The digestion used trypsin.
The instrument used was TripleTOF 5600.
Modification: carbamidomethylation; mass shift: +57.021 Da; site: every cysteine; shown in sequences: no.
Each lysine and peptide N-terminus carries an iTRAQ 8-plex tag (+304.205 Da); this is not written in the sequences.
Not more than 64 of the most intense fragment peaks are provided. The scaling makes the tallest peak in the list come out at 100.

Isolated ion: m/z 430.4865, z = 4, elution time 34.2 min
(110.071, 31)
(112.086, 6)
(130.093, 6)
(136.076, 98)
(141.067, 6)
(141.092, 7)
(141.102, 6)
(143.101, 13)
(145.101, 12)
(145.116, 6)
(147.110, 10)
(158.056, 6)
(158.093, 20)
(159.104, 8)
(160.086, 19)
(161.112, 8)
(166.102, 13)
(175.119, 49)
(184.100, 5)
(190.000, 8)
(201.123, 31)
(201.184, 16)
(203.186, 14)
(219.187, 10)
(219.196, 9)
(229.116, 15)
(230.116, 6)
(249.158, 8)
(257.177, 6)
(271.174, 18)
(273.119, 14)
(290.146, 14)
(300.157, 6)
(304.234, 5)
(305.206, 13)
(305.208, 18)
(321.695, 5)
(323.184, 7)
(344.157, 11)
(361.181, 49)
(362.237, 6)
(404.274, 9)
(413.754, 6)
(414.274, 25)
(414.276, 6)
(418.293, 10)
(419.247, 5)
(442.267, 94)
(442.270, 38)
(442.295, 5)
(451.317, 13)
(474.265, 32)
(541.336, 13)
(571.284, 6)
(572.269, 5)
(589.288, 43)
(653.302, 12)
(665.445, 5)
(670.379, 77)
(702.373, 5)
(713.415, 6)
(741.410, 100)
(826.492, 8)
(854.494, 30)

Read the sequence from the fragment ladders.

The neutral mass calculated from the precursor m/z 430.4865 and charge 4+ is 1717.917 Da.

The y ions, taken from the C-terminus, build up from water plus a proton (19.018):
y1 175.119: +156.101 = R
y2 290.146: +115.027 = D
y3 361.181: +71.035 = A
y4 474.265: +113.084 = L/I
y5 589.288: +115.023 = D
y6 702.373: +113.085 = L/I
What is left from the last y ion to MH+: 1016.55 = residues not identified by this step

Stepping through the b ions from the N-terminus, beginning from a proton (1.007):
b1 442.270: +441.263 = H with the terminal +304.21
b2 541.336: +99.066 = V
b3 670.379: +129.043 = E
b4 741.410: +71.031 = A
b5 854.494: +113.084 = L/I

Between the cleavages of b 854.494 and y 702.373, by the precursor mass: 163.06 = Y

We match the spectrum to HVEAIYIDIADR, calculated mass 1717.931 Da. The mass differences alone cannot distinguish L from I.

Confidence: almost certain, 99%
Fragment annotation: y_1 +R (175.12), y_2 +D (290.15), y_3 +A (361.18), y_4 +I (474.27), y_5 +D (589.29), y_6 +I (702.37), b_1 +H (442.27), b_2 +V (541.34), b_2²⁺ (271.17), b_3 +E (670.38), b_4 +A (741.41), b_5 +I (854.49), y_1-NH3 (158.09), y_2-NH3 (273.12), y_3-NH3 (344.16), y_5-H2O (571.28), y_5-NH3 (572.27), a_1 (414.28), int(VE-CO) (201.12), int(VE) (229.12), imm. H (110.07), imm. R-NH3 (112.09), imm. Y (136.08)